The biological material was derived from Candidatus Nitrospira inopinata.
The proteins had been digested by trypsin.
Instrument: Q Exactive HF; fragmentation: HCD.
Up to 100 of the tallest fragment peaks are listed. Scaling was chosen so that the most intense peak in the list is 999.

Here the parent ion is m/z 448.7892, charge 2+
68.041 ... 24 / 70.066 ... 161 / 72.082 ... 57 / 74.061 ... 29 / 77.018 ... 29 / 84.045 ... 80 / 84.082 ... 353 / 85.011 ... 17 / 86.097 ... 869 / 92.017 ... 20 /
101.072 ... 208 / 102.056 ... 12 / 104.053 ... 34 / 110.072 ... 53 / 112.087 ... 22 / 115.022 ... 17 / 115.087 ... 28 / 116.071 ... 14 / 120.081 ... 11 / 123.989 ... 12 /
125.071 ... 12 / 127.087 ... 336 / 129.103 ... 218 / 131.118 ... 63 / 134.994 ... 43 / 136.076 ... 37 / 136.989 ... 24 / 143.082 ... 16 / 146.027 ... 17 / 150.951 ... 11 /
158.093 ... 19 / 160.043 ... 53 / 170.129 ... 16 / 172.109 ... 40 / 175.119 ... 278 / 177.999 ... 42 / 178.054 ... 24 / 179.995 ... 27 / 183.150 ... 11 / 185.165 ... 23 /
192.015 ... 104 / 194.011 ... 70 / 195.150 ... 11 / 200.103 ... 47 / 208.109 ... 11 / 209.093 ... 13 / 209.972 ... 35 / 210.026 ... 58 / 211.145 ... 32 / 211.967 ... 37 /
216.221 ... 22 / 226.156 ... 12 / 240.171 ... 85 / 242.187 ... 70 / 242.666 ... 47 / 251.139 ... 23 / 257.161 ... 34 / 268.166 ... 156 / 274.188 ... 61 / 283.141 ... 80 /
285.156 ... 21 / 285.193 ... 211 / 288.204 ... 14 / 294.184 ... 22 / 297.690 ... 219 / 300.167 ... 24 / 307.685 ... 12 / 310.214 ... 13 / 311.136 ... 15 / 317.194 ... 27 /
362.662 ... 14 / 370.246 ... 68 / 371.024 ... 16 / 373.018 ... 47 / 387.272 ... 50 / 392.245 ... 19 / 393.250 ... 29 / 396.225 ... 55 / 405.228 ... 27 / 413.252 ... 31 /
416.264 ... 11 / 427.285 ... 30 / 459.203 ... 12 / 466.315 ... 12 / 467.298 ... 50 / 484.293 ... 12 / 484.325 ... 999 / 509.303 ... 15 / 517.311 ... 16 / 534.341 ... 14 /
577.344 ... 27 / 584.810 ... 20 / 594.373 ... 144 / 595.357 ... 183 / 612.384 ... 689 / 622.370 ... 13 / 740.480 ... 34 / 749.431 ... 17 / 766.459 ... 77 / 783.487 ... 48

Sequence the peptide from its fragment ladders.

For precursor m/z 448.7892 and charge 2+: neutral mass 895.564 Da.

y ions, from the C-terminus, starting at water plus a proton (19.018):
y1 175.119: +156.101 = R
y2 274.188: +99.069 = V
y3 387.272: +113.084 = L/I
y4 484.325: +97.053 = P
y5 612.384: +128.059 = Q
y6 783.487: +171.103 = K(+43.01)
What is left from the last y ion to MH+: 113.08 = L/I

For the b series, read from the N-terminus and start from a proton (1.007):
b2 285.193: +284.186 = a gap, perhaps K + R
b3 413.252: +128.059 = Q

matched_peptide = LK[+43.0058]QPLVR; calculated_mass = 895.560 Da. These steps cannot tell L from I.

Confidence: probable
Annotation:
175.12  y1
274.19  y2
387.27  y3
484.33  y4
242.67  y4^2
612.38  y5
783.49  y6
392.25  y6^2
285.19  b2
413.25  b3
158.09  y1-NH3
257.16  y2-NH3
370.25  y3-NH3
466.32  y4-H2O
467.30  y4-NH3
595.36  y5-NH3
766.46  y6-NH3
268.17  b2-NH3
396.23  b3-NH3
183.15  int(PL-CO)
211.15  int(PL)
300.17  int(K[+43.0058]Q)
310.21  int(PLV)
70.07  imm P
72.08  imm V
84.05  imm Q-NH3
86.10  imm L/I
101.07  imm Q
112.09  imm R-NH3